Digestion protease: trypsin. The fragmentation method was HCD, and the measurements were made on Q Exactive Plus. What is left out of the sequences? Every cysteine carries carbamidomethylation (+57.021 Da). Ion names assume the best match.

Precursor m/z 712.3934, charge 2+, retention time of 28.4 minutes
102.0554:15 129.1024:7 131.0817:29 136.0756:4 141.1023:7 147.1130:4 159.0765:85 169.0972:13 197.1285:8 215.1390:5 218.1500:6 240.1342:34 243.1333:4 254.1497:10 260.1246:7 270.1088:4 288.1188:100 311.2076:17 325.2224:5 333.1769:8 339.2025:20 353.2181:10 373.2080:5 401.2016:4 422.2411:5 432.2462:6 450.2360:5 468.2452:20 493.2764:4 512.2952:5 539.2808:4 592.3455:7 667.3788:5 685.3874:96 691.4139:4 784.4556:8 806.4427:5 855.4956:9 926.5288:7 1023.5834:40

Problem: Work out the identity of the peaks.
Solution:
102.06 imm(E)
129.10 y1-H2O
131.08 a2
141.10 internal PA-CO
147.11 y1
159.08 b2
169.10 internal PA
197.13 internal VP
215.14 internal EI-CO
218.15 y2
240.13 internal PAA
243.13 internal EI
254.15 internal VPG
260.12 a3
270.11 b3-H2O
288.12 b3
333.18 y3
339.20 internal PAAV
353.22 internal IPAA
373.21 a4
401.20 b4
432.25 y4
468.25 internal PGVVD
493.28 internal PAAVPG
512.30 y11^2
539.28 internal PGVVDA
667.38 y7-H2O
685.39 y7
784.46 y8
855.50 y9
926.53 y10
1023.58 y11

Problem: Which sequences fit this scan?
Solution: SAEIPAAVPGVVDAK
Conf.: secure, 99%
Lower-ranked matches: n/a

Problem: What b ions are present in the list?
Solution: b2, b3 and b4.